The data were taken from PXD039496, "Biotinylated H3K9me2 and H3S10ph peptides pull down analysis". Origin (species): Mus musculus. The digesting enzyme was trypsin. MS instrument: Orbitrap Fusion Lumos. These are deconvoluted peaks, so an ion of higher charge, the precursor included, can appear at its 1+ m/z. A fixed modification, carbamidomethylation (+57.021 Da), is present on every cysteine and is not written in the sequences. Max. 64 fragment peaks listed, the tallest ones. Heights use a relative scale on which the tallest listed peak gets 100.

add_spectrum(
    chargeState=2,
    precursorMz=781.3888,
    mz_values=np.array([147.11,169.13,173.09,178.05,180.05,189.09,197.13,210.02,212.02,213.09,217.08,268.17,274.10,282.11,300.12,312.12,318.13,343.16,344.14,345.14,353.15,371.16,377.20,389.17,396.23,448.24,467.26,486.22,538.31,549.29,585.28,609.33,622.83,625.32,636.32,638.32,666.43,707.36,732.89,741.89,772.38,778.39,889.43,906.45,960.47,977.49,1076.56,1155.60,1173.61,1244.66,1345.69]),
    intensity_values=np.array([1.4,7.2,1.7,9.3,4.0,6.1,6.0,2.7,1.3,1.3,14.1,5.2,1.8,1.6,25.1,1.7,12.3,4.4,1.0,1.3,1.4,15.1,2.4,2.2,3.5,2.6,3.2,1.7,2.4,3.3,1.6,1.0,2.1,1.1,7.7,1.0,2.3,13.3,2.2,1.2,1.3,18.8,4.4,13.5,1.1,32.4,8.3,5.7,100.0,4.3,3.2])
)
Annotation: 147.11 [y1+] | 169.13 [int(PV-CO)] | 173.09 [int(TA)] | 189.09 [a2+] | 197.13 [int(PV)] | 217.08 [b2+] | 268.17 [int(APV)] | 300.12 [b3-H2O+] | 318.13 [b3+] | 371.16 [b4-H2O+] | 377.20 [y3+] | 389.17 [b4+] | 396.23 [int(PVAQ)] | 448.24 [y4+] | 467.26 [int(PVAQA)] | 486.22 [b5+] | 549.29 [y5+] | 585.28 [b6+] | 622.83 [y13++] | 636.32 [y6+] | 638.32 [b7-H2O+] | 707.36 [y7+] | 772.38 [precursor-H2O++] | 778.39 [y8+] | 889.43 [y9-NH3+] | 906.45 [y9+] | 960.47 [y10-NH3+] | 977.49 [y10+] | 1076.56 [y11+] | 1155.60 [y12-H2O+] | 1173.61 [y12+] | 1244.66 [y13+] | 1345.69 [y14+]
Potential peptides:
  SETAPVAQAASTATEK (confident)
Monoisotopic mass: 1560.7631 Da
Cleavages seen: 13 of 15
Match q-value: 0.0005
Measured neutral mass: 1560.763 Da
Order taken from the database: S1-E2, T14-E15